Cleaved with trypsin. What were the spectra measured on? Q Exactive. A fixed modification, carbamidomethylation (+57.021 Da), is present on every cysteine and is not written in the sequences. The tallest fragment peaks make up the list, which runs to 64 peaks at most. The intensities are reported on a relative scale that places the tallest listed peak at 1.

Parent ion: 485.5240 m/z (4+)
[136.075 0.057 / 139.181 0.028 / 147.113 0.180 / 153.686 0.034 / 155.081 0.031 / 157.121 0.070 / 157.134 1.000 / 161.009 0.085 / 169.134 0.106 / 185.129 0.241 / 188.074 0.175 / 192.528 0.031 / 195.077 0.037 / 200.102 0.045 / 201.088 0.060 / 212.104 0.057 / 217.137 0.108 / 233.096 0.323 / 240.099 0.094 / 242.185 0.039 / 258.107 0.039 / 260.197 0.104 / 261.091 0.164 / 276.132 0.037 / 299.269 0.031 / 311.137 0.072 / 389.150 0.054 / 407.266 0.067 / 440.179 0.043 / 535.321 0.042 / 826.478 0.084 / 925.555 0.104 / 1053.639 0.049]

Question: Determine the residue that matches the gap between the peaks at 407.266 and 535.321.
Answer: The spacing comes out at 128.055. That corresponds to glutamine (Q), residue mass 128.059.

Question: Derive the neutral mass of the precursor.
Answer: Neutral mass = 4 × (m/z − 1.00728) = 1938.067 Da.

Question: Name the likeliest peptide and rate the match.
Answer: ALMEQAELKVYKQFLK
Est. probability: 99%

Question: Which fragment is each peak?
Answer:
imm(Y) 136.08
y1 147.11
a2 157.13
b2 185.13
int QA 200.10
int AE 201.09
int ME-28 233.10
int EQ-18 240.10
y2-18 242.19
int EQ 258.11
y2 260.20
int ME 261.09
int MEQ 389.15
y3 407.27
y4 535.32
y6 826.48
y7 925.56
y8 1053.64

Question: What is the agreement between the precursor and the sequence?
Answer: Error +1.0 ppm vs. calculated m/z 485.5235.

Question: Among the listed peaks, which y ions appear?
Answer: y1, y2, y3, y4, y6, y7 and y8.